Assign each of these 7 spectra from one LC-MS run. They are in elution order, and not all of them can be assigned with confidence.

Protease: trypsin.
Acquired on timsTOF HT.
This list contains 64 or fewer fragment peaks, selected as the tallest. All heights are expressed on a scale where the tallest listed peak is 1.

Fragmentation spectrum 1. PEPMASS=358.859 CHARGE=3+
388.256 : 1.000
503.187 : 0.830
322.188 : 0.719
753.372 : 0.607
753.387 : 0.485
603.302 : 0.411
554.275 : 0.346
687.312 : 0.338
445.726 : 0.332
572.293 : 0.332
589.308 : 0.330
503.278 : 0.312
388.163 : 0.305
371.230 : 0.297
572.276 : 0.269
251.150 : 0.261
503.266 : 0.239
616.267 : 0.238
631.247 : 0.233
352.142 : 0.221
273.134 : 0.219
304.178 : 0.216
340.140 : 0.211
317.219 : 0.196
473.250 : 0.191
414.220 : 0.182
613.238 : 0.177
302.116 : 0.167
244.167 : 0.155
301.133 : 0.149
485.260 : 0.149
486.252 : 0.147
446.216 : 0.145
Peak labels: 251.150 = int. IH; 304.178 = b3-H2O+; 317.219 = y3+; 322.188 = b3+; 371.230 = y4-NH3+; 388.163 = int. HYS; 388.256 = y4+; 445.726 = y8++; 485.260 = b4+; 486.252 = y5-NH3+; 503.187 = int. HYSN(deam); 503.278 = y5+; 554.275 = b5-H2O+; 572.276 = b5+; 572.293 = y6-H2O+; 687.312 = b6+; 753.372 = y7+
Putative peptide: AIHYSN(deam)AGLK, firm
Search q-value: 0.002

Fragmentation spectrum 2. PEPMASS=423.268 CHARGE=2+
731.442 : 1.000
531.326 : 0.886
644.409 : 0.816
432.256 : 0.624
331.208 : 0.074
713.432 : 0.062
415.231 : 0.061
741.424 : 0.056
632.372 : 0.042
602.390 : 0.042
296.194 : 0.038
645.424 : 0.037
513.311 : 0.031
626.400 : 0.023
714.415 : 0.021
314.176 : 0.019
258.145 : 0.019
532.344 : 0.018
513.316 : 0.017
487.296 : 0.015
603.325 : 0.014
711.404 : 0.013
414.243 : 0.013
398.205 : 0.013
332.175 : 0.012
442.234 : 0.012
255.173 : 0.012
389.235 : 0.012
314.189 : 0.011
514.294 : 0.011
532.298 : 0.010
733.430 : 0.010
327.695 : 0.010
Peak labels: 258.145 = int. VTG; 296.194 = b3-H2O+; 331.208 = y3+; 414.243 = y4-H2O+; 415.231 = y4-NH3+; 432.256 = y4+; 513.316 = y5-H2O+; 514.294 = y5-NH3+; 531.326 = y5+; 626.400 = y6-H2O+; 644.409 = y6+; 713.432 = y7-H2O+; 714.415 = y7-NH3+; 731.442 = y7+
Putative peptide: LSLVTGVR picked at isotope +1, firm
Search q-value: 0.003

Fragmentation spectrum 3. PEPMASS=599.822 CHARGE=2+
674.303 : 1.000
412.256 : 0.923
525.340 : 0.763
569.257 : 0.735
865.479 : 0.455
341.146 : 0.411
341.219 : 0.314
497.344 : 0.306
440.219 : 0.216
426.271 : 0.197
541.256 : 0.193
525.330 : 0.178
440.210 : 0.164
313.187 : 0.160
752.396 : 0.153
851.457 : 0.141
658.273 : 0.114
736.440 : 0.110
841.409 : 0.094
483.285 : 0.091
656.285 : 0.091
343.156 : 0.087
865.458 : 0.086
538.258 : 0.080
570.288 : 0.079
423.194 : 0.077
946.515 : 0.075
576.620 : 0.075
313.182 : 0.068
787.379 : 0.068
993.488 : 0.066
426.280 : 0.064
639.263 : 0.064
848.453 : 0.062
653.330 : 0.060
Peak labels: 313.187 = int. QAI; 341.146 = int. PNE; 341.219 = b3+; 412.256 = b4+; 497.344 = a5+; 525.340 = b5+; 569.257 = int. PNEVE; 656.285 = y6-H2O+; 674.303 = y6+; 736.440 = b7+; 787.379 = y7+; 848.453 = b8-NH3+; 865.479 = b8+
Putative peptide: IVQAIPNEVES, firm
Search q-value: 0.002

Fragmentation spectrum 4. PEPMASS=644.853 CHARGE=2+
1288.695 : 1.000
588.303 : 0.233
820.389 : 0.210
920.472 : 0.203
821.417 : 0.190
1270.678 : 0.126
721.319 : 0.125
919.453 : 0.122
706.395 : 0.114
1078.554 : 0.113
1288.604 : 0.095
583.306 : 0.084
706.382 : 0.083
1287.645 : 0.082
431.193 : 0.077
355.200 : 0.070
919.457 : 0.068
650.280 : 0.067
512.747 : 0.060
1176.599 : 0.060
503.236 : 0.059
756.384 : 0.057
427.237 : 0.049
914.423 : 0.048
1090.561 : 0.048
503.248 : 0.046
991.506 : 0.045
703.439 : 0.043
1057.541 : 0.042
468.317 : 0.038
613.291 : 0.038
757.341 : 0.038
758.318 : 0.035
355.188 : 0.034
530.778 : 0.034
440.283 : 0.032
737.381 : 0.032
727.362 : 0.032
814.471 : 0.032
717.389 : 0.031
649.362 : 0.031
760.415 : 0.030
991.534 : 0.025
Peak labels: 530.778 = y10-H2O++; 583.306 = b6+; 588.303 = y11++; 649.362 = y5+; 706.382 = y6+; 737.381 = b8+; 821.417 = y7+; 920.472 = y8+; 991.534 = y9+; 1078.554 = y10+
Putative peptide: LPSAVN(deam)GPIYTR, firm
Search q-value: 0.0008

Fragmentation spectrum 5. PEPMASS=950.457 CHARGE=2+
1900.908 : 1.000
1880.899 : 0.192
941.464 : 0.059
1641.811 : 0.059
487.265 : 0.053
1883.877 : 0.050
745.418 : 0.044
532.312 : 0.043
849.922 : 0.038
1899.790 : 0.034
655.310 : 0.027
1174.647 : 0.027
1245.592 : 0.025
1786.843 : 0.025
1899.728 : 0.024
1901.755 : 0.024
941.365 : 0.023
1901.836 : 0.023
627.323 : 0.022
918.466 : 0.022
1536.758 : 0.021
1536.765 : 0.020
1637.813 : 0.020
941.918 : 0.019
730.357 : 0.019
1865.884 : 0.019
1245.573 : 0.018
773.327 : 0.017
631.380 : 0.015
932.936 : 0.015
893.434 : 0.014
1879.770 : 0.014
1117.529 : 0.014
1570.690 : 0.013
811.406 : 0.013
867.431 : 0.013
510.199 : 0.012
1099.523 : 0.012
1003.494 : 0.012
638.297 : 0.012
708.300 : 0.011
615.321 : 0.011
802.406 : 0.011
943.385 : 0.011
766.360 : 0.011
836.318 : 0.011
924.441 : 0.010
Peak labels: 487.265 = y4+; 615.321 = y5+; 638.297 = b6-NH3+; 655.310 = b6+; 730.357 = y6+; 766.360 = b7-NH3+; 849.922 = y15++; 893.434 = y16++; 941.464 = parent-H2O++; 1003.494 = y9+; 1099.523 = b10+; 1117.529 = y10+; 1245.592 = y11+; 1641.811 = y14+
Putative peptide: NSGPLWQNTTADQPGWK, firm
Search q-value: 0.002

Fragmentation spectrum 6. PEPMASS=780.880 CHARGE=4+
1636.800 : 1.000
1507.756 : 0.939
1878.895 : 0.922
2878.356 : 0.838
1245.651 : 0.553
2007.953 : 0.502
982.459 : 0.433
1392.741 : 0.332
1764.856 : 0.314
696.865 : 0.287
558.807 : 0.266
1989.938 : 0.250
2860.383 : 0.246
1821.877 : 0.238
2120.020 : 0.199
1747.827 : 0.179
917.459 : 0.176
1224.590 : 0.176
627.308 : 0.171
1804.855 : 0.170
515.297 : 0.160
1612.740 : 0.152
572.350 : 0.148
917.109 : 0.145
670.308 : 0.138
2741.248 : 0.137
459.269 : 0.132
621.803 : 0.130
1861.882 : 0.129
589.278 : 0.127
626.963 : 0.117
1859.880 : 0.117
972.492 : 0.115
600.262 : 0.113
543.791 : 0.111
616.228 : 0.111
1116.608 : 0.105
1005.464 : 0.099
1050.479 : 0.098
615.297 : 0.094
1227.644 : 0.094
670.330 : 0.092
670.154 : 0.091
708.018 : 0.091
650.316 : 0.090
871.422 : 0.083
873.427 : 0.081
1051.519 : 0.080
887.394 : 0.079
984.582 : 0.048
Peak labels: 459.269 = y5+; 515.297 = y11++; 558.807 = y12++; 572.350 = y6+; 621.803 = b10++; 626.963 = y19+++; 650.316 = b11++; 670.308 = b12-NH3++; 696.865 = y14++; 887.394 = b7+; 917.109 = y26+++; 982.459 = b8-H2O+; 1116.608 = y12+; 1224.590 = b10-H2O+; 1227.644 = y13-H2O+; 1245.651 = y13+; 1392.741 = y14+; 1507.756 = y15+; 1636.800 = y16+; 1747.827 = y17-NH3+; 1764.856 = y17+; 1804.855 = y18-NH3+; 1821.877 = y18+; 1861.882 = y19-NH3+; 1878.895 = y19+; 1989.938 = y20-H2O+; 2007.953 = y20+; 2860.383 = y27-H2O+; 2878.356 = y27+
Putative peptide: EIETYHNLLEGGQEDFESSGAGK(cam)IGLGGR, fair

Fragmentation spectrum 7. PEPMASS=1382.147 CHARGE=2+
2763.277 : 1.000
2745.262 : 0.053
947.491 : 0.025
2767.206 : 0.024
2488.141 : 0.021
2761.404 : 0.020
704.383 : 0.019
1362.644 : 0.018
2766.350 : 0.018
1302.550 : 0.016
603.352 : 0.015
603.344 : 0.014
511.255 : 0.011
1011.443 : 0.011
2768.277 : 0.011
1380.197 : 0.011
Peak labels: 603.344 = y6+; 704.383 = y7+; 947.491 = y9+; 1011.443 = b8+; 1302.550 = b10+; 1362.644 = y13+; 2763.277 = parent+
Putative peptide: YIDFDDELQYVSNDVGWTNLGATK, good
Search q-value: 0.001